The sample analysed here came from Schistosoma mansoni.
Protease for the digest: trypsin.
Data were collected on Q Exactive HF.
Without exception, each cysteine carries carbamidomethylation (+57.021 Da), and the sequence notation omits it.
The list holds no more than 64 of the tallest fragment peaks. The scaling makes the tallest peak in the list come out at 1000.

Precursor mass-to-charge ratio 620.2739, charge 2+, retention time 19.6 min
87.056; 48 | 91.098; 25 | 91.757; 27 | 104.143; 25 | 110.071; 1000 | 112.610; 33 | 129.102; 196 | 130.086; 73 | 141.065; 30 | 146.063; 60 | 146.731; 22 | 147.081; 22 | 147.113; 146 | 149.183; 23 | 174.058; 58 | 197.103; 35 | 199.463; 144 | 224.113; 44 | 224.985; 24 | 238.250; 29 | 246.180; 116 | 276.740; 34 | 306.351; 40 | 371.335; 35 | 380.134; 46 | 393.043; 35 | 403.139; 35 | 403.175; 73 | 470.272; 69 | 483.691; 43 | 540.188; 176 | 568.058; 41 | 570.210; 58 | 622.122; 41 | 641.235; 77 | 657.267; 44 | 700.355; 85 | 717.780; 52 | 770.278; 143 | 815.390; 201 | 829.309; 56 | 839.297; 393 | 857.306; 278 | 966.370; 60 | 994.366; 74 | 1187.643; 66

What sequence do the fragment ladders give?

Neutral precursor mass: 1238.533 Da, from m/z 620.2739 at charge 2+.

y ions: C-terminus first, starting mass water plus a proton (19.018):
y1 147.113: +128.095 = K
y2 246.180: +99.067 = V
y4 470.272: +224.092 = a gap consistent with H + S
y6 700.355: +230.083 = a gap consistent with E + T
y7 815.390: +115.035 = D
Last y ion to MH+: 424.15 = unidentified residues

The b series goes from the N-terminus, and its starting value is a proton (1.007):
b1 174.058: +173.051 = M with the terminal +42.01
b 540.188: +366.130 = unidentified residues
b 641.235: +101.047 = T
b 770.278: +129.043 = E
b 857.306: +87.028 = S
b 994.366: +137.060 = H
Delta mass, final b ion to full peptide (MH+ minus water): 227.16 = a gap consistent with K + V

Between the cleavages of b 174.058 and y 815.390, by the precursor mass: 251.10 = a gap consistent with H + N

Combined: [Acetyl]-M[251.10 Da]DTESHVK. These steps give only the mass of each gap.

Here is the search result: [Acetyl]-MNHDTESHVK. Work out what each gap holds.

- NH: calculated 251.102, observed 251.10
Whole peptide: calculated 1238.535 Da, measured 1238.533.

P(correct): 0.99
Marked peaks: immonium N (87.06) | immonium H (110.07) | y1-18 (129.10) | y1-17 (130.09) | a1 (146.06) | y1 (147.11) | b1 (174.06) | y2 (246.18) | y4 (470.27) | b4 (540.19) | b5 (641.24) | y6 (700.36) | b6 (770.28) | y7 (815.39) | a7 (829.31) | b7-18 (839.30) | b7 (857.31) | a8 (966.37) | b8 (994.37)